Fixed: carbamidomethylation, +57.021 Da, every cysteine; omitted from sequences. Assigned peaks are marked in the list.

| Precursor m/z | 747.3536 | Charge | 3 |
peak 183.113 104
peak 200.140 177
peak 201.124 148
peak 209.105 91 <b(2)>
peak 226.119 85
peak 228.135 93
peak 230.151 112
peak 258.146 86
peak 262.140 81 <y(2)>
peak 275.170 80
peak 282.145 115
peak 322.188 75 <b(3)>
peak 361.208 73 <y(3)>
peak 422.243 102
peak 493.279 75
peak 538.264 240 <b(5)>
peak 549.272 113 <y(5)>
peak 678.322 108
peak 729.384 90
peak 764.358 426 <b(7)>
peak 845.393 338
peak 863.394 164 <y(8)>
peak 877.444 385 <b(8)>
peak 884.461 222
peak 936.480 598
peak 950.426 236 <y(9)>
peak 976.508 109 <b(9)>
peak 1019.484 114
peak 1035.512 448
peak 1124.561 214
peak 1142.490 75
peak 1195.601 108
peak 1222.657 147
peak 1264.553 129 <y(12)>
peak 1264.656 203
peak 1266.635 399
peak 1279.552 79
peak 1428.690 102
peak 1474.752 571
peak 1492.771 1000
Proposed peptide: AHLTDPEIVGEQSGQEGMVDK (prob. 0.99)
Modifications: none; Chemical formula: C93H150N26O36S; Calculated monoisotopic mass: 2239.0427 Da; Mass error: -1.7 ppm; Intensity explained: 26%; Protein: Glycerol uptake facilitator protein (glpF1, A0ABY3ZB93); Residues: 112-132; Species: Streptomyces rimosus; Order not fixed by the main ion series: A1-H2, T4-D5, P6-E7, G10-Q12, G14-E16, G17-M18, D20-K21

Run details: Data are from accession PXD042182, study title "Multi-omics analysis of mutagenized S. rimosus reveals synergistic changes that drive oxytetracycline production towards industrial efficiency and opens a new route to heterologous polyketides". Sampled organism(s): Streptomyces rimosus subsp. rimosus. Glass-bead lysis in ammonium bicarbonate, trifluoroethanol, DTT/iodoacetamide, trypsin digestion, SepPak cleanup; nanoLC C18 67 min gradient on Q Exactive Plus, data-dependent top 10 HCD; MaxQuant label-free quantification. Recorded for this sample: material: cells. Proteins were digested with trypsin. Note that fragments of known charge are reported as if singly charged.